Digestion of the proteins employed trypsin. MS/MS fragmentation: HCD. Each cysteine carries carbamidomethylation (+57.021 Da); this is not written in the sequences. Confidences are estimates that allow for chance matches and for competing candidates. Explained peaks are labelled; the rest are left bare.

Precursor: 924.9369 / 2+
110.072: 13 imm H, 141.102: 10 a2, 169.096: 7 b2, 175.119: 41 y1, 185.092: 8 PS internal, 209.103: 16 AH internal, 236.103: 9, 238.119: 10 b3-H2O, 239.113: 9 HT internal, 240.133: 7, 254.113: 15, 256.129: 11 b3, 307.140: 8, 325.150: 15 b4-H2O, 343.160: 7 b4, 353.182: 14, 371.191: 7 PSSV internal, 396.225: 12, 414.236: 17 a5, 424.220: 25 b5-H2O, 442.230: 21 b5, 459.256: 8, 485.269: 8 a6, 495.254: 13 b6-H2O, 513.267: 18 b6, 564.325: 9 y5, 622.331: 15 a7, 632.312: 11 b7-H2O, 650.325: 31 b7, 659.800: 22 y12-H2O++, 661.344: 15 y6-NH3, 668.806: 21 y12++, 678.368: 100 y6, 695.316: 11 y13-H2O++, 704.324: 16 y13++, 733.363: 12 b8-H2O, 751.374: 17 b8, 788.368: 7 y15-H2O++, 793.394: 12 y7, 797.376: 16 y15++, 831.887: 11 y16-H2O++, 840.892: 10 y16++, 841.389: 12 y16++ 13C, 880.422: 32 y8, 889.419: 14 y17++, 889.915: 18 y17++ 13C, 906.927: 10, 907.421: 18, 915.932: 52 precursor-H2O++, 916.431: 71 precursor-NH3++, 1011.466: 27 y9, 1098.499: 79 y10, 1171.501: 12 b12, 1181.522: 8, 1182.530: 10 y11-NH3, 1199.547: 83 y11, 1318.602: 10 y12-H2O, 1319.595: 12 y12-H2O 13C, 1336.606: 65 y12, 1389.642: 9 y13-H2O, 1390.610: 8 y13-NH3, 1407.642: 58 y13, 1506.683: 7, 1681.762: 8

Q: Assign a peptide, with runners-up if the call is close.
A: APSSVAHTSMSDNGGFKR, near certain, 99%

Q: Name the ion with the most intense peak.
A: The annotation at m/z 678.368 is y6, which stands for the last 6 residues (NGGFKR), charge 1+.

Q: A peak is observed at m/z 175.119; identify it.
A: The peak at m/z 175.119 is assigned to y1, which represents the last residue (R), charge 1+.